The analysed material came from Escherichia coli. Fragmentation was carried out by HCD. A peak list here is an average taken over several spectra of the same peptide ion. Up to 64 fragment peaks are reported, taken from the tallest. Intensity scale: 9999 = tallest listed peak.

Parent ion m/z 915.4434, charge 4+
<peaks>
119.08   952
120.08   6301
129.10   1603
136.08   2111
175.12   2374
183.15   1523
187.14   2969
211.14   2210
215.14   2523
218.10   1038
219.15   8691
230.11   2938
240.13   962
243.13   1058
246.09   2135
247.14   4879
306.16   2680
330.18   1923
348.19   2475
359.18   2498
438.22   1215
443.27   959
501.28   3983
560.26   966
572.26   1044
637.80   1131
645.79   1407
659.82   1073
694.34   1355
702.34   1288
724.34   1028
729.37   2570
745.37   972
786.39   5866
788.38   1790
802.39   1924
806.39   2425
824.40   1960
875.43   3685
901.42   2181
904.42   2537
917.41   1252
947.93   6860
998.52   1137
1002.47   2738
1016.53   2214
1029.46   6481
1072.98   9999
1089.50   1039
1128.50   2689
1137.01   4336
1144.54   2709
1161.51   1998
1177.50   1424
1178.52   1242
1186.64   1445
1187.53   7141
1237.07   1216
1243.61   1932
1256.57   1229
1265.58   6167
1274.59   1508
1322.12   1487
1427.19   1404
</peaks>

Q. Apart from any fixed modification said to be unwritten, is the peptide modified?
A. Yes, the peptide carries carbamidomethylation on C18.

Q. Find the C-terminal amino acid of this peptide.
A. R (arginine).

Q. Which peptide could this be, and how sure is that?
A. FVTLEDTPLIGVTQSYSC(+57.02)SLEQISDFRHEMR (confident)

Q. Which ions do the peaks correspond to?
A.
1072.98,y17++
219.15,a2
1187.53,y19++
947.93,y15++
1029.46,y16++
120.08,imm(F)
1265.58,y21++
247.14,b2
1137.01,y18++
875.43,y6
187.14,internal TL-CO
230.11,internal TQ
1128.50,y18-NH3++
306.16,y2
904.42,y14++
215.14,internal TL
348.19,b3
806.39,b7
175.12,y1
1016.53,b9
211.14,internal PL
136.08,imm(Y)
824.40,y13++
330.18,b3-H2O
788.38,b7-H2O
183.15,internal PL-CO
1322.12,y22++
1186.64,b11
1427.19,y24++
1178.52,y19-H2O++
1256.57,y21-H2O++
1237.07,y20++
438.22,y6++
998.52,b9-H2O
659.82,y10++
243.13,internal LE
572.26,y4
724.34,y11++
443.27,b4-H2O

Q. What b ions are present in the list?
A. b2, b3, b7, b9 and b11.